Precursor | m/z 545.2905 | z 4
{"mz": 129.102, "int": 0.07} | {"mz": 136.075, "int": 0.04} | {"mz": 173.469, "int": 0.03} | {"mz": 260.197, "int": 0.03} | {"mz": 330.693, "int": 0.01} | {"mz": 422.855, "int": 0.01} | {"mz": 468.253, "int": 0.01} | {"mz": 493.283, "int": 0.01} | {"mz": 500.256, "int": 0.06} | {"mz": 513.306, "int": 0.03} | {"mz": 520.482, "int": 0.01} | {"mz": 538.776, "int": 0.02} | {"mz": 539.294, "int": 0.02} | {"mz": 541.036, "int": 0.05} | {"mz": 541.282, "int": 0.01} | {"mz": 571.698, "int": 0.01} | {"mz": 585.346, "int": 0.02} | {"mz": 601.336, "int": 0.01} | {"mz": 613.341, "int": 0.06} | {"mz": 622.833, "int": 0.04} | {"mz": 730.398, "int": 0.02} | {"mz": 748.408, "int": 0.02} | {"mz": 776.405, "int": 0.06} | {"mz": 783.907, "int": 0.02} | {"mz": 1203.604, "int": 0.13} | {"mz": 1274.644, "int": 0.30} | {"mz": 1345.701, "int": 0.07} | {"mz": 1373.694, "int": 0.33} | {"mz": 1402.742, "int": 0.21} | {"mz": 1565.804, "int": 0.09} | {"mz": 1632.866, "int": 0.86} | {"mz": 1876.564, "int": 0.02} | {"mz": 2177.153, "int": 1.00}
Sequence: RNTQIYKAQAQTDRESLR
Match confidence: 90%
Modifications: none; Monoisotopic mass: 2177.1301 Da; Matched intensity: 29%; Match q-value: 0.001; Protein match: HLA class I histocompatibility antigen, B alpha chain (HLA-B, P01889); Residues: 86-103; Taxon: Homo sapiens; Precursor neutral mass: 2177.133 Da; Order not fixed by the main ion series: R1-Q4, Q9-D13, R14-R18
Fragment assignments: 136.08 is Imm-Y; 330.69 is y5²⁺; 468.25 is y12³⁺; 500.26 is b4; 541.04 is parent-NH3⁴⁺; 541.28 is parent-NH3⁴⁺ isotope; 585.35 is a5; 613.34 is b5; 748.41 is a6; 776.41 is b6; 1203.60 is y10; 1274.64 is y11; 1402.74 is y12; 1565.80 is y13

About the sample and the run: The sample originates from Homo sapiens. Digestion: none; peptides measured without protease treatment. These spectra were measured on Orbitrap Fusion.